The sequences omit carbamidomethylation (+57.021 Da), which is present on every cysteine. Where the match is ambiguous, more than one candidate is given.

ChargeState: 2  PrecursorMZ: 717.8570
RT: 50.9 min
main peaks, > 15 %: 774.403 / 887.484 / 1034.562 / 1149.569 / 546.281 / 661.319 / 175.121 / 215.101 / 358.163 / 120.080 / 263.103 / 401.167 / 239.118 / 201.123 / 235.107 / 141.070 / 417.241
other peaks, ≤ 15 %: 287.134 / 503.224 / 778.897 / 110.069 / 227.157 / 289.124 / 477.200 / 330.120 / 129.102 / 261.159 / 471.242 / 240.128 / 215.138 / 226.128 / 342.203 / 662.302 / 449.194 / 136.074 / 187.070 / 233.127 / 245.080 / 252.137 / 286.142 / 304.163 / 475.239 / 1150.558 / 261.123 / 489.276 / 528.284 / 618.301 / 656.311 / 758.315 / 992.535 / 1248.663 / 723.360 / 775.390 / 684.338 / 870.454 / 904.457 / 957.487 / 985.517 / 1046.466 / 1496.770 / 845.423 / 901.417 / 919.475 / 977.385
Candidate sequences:
1) ADVDFLLDELER (very high)
PTMs: none | Calculated mass: 1433.7038 Da | Precursor mass error: -3.0 ppm | Share of listed intensity explained: 63% | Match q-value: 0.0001 | Protein's organism: Oryctolagus cuniculus | Observed mass: 1433.699 Da
Explained peaks:
774.403: b7
887.484: y7
1034.562: y8
1149.569: y9
546.281: y4
661.319: b6
175.121: y1
215.101: DV internal
358.163: LDE internal
120.080: imm(F)
263.103: DF internal
401.167: b4
235.107: DF-CO internal
417.241: y3
287.134: y2-NH3
477.200: DVDF internal
261.159: FL internal
342.203: LLD internal
187.070: b2
286.142: b3
304.163: y2
528.284: y4-H2O
1248.663: y10
870.454: y7-NH3

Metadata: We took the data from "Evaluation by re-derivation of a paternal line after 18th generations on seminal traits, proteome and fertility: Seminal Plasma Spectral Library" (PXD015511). This sample is of Oryctolagus cuniculus origin. Digestion of the proteins employed trypsin. Instrument | TripleTOF 5600.